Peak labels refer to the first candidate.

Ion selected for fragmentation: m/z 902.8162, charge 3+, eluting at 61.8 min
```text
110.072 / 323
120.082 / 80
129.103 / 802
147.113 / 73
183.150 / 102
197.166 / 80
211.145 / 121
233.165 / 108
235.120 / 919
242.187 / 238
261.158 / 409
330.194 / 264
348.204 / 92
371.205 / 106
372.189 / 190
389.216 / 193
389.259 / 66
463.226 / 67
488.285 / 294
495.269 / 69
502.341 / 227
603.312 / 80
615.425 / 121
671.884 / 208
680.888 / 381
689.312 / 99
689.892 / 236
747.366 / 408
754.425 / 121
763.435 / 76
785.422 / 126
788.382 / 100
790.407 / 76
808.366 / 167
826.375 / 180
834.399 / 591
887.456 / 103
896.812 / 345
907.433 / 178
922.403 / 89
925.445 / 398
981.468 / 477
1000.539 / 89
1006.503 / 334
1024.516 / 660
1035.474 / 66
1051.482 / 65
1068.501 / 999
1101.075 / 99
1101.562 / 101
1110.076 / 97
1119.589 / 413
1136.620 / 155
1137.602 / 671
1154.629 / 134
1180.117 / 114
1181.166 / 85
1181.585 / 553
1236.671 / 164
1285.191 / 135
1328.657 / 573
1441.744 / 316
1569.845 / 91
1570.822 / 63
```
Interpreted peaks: 147.11 y_1 | 261.16 y_2 | 389.22 y_3 | 488.29 y_4 | 603.31 y_5 | 747.37 y_7 | 834.40 y_8 | 981.47 y_9 | 1068.50 y_10 | 1181.59 y_11 | 1328.66 y_12 | 1441.74 y_13 | 1569.85 y_14 | 785.42 y_14 2+ | 1180.12 y_21 2+ | 1236.67 y_22 2+ | 1285.19 y_23 2+ | 235.12 b_2 | 348.20 b_3 | 495.27 b_4 | 826.38 b_7 | 925.45 b_8 | 463.23 b_8 2+ | 1024.52 b_9 | 1137.60 b_10 | 689.89 b_12 2+ | 763.44 b_13 2+ | 1110.08 b_20 2+ | 129.10 y_1-H2O | 371.21 y_3-H2O | 372.19 y_3-NH3 | 1051.48 y_10-NH3 | 330.19 b_3-H2O | 808.37 b_7-H2O | 907.43 b_8-H2O | 1006.50 b_9-H2O | 1119.59 b_10-H2O | 680.89 b_12-H2O 2+ | 754.43 b_13-H2O 2+ | 1000.54 b_18-NH3 2+ | 1101.08 b_20-H2O 2+ | 1101.56 b_20-NH3 2+ | 896.81 p-H2O 3+ | 183.15 int. PL-CO | 211.15 int. PL | 242.19 int. LK | 389.26 int. KLF | 502.34 int. LKLF | 110.07 imm. H | 120.08 imm. F
Proposed peptide: HPLFSEDVVLKLFLSFSGSDVQNK 99%
Modified residues: none
Elemental formula: C125H192N30O37
Theoretical neutral mass: 2705.4065 Da
Precursor mass error: +7.5 ppm
Bonds covered: 20 of 23
Source protein: Sorting nexin-8 (SNX8, Q9Y5X2)
Location: 162-185
Measured neutral mass: 2705.427 Da

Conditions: The origin of the sample is Homo sapiens. The protease here was trypsin. Fragmentation mode: HCD.